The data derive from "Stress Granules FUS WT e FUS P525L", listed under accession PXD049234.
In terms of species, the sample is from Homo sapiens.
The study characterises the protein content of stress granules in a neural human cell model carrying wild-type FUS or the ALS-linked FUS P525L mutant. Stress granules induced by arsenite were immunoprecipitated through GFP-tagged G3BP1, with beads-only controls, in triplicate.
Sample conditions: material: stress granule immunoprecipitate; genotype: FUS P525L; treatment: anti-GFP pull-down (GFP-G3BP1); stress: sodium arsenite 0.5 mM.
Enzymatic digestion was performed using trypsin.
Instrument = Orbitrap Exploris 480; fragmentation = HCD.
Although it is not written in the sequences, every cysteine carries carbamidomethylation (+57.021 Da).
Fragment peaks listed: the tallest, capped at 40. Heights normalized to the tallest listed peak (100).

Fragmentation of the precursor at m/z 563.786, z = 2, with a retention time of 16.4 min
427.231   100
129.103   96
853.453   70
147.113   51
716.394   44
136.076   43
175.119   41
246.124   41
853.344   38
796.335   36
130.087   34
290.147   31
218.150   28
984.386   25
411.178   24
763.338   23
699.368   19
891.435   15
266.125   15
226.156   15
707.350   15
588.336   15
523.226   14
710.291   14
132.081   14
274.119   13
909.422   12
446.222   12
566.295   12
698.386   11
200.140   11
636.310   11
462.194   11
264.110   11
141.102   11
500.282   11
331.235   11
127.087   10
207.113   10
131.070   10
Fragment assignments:
147.113 → y(1)
218.150 → y(2)
331.235 → y(3)
588.336 → y(5)
716.394 → y(6)
853.453 → y(7)
427.231 → y(7)^2
274.119 → b(2)
411.178 → b(3)
796.335 → b(6)
909.422 → b(7)
129.103 → y(1)-18
130.087 → y(1)-17
200.140 → y(2)-18
698.386 → y(6)-18
699.368 → y(6)-17
246.124 → a(2)
266.125 → int. HQ
523.226 → int. HQQE
Putative peptide: SWHQQELAK - almost certain
Elemental formula: C50H75N15O15 | Matched intensity: 63% | Backbone bonds with an ion: 6 of 8 | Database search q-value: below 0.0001 | Protein: Centrosome-associated protein CEP250 (CEP250, Q9BV73) | Organism: Homo sapiens | Order not shown by the fragments: S1-W2, Q5-E6
Probable co-eluting peptide: APKPDGPGGGPGGSHMGGNYGDDR (4+), giving y(1) 175.119, y(2) 290.147, y(4) 462.194, b(6) 566.295, y(8) 853.344, y(9) 984.386